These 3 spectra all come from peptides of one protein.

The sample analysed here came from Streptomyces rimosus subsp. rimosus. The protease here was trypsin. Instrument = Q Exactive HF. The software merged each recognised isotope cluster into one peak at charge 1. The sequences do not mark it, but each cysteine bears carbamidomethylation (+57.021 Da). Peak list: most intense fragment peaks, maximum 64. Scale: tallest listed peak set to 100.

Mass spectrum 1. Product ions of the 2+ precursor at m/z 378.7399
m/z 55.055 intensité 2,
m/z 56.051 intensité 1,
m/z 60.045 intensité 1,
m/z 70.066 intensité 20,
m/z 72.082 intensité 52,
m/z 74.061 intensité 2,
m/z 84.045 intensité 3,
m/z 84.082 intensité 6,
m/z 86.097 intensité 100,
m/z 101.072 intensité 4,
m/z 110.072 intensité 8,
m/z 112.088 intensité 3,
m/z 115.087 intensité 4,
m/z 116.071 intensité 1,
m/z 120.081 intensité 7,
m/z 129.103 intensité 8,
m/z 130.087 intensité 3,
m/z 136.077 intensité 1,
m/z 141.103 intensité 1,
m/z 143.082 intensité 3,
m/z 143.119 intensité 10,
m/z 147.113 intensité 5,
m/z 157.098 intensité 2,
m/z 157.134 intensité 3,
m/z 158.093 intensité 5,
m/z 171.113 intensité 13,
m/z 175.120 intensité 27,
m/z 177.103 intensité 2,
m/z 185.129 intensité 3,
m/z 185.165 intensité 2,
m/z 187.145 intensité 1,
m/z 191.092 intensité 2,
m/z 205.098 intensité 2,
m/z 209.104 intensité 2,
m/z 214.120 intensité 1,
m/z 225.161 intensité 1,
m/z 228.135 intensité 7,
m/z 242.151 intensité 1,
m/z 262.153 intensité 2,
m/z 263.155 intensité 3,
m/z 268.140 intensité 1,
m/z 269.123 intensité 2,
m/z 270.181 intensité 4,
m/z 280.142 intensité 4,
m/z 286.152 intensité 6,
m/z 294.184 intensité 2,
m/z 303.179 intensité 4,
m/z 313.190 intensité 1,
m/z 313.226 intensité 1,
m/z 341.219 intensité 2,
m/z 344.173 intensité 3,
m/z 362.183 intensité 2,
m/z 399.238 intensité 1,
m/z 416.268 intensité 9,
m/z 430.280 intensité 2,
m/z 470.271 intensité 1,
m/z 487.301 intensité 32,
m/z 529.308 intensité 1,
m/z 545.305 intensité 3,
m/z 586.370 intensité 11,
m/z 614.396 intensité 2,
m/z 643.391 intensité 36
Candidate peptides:
1) LGVAIQR | secure
Peaks accounted for: immonium V 72.082, immonium Q-NH3 84.045, immonium L/I 86.097, immonium Q 101.072, immonium R-NH3 112.088, internal GV-CO 129.103, a2 143.119, internal GV 157.098, internal AI-CO 157.134, y1-NH3 158.093, b2 171.113, y1 175.120, internal AI 185.129, internal GVA 228.135, internal IQ 242.151, b3 270.181, y2-NH3 286.152, y2 303.179, internal AIQ 313.190, a4 313.226, b4 341.219, y3-NH3 399.238, y4-NH3 470.271, y4 487.301, y5 586.370, y6 643.391

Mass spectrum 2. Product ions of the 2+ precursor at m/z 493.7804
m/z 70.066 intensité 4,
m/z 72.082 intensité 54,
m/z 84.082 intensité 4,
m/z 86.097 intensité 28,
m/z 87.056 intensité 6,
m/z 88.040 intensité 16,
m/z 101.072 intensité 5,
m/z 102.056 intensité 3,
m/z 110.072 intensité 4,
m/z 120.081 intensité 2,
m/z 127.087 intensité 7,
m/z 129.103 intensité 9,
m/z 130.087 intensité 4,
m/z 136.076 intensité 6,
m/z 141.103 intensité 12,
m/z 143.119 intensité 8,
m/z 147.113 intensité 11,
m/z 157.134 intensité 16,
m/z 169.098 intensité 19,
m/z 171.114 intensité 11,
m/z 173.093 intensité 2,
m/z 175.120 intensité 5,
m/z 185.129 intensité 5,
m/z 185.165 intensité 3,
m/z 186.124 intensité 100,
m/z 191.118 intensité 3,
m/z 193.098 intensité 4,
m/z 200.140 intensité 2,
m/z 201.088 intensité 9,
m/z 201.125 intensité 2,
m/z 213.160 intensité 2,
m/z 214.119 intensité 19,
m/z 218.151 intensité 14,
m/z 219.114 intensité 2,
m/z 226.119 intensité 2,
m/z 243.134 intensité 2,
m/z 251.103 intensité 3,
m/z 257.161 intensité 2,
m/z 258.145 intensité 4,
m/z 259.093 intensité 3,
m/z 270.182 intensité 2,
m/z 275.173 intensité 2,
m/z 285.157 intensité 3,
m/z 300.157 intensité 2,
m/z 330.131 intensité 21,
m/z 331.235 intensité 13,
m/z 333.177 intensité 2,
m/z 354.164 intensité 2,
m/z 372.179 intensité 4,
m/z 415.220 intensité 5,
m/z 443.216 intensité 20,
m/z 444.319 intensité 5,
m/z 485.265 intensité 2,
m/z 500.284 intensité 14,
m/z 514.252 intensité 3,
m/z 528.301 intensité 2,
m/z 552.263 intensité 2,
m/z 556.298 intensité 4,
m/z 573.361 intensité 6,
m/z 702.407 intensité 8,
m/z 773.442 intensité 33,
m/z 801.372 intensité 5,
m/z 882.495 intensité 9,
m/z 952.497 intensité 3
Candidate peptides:
1) NVAEEIIAK | secure
Peaks accounted for: immonium V 72.082, immonium K-NH3 84.082, immonium L/I 86.097, a1 87.056, immonium E 102.056, y1-H2O 129.103, y1-NH3 130.087, internal VA-CO 143.119, y1 147.113, internal IA-CO 157.134, internal VA 171.114, internal AE-CO 173.093, internal IA 185.129, a2 186.124, y2-H2O 200.140, internal AE 201.088, y2-NH3 201.125, b2 214.119, y2 218.151, internal EI 243.134, a3 257.161, internal EE 259.093, b3 285.157, internal VAE 300.157, internal AEE 330.131, y3 331.235, internal EEI 372.179, internal AEEI 443.216, y4 444.319, prec-NH3^2 485.265, y5 573.361, y6 702.407, y7 773.442

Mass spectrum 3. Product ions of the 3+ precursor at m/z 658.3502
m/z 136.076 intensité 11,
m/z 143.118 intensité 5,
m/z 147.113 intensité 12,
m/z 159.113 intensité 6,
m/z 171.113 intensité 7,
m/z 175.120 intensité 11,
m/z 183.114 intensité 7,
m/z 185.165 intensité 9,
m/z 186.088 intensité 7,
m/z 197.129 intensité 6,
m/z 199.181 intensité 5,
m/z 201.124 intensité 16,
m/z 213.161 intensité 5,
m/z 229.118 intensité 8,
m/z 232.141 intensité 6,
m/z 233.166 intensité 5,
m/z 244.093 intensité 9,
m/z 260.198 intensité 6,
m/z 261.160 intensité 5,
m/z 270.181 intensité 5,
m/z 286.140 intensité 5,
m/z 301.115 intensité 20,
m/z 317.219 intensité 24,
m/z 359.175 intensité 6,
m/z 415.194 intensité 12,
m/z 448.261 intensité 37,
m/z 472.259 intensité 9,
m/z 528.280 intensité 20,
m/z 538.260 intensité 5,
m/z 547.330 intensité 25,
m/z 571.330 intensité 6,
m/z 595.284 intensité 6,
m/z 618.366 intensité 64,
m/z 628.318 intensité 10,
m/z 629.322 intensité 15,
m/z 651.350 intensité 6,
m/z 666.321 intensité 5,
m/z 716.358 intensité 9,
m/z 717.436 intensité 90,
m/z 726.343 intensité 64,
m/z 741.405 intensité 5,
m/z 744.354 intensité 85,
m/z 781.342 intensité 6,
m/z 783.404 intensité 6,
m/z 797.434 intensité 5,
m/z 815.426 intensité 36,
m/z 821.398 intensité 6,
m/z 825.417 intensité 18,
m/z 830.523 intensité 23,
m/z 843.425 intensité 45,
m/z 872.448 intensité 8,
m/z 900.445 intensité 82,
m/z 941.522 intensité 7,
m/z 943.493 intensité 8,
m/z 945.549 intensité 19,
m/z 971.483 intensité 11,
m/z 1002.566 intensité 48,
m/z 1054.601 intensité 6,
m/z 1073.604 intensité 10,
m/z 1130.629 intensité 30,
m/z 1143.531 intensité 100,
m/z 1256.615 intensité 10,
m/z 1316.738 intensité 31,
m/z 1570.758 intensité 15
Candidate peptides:
1) REEIESVGAGDIVAVMGLK | secure
Peaks accounted for: internal VA-CO 143.118, y1 147.113, y3^2 159.113, internal VA 171.113, internal IV-CO 185.165, internal GAG 186.088, internal DI-CO 201.124, internal IV 213.161, internal DI 229.118, internal AGD 244.093, y2 260.198, internal VAV 270.181, internal GDI 286.140, internal GAGD 301.115, y3 317.219, internal AVMG 359.175, b3 415.194, y4 448.261, b4 528.280, y5 547.330, y6 618.366, a6 716.358, y7 717.436, b6-H2O 726.343, b6 744.354, a7 815.426, b7-H2O 825.417, y8 830.523, b7 843.425, a8 872.448, b8 900.445, a9 943.493, y9 945.549, b9 971.483, y10 1002.566, y11 1073.604, y12 1130.629, b11 1143.531, b12 1256.615, y14 1316.738

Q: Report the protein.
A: Elongation factor G (fusA1, A0ABY3Z3I9).

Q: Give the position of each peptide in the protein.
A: REEIESVGAGDIVAVMGLK (376-394), LGVAIQR (436-442), NVAEEIIAK (694-702).

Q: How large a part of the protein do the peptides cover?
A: 5% of the protein: 35 of 706 residues.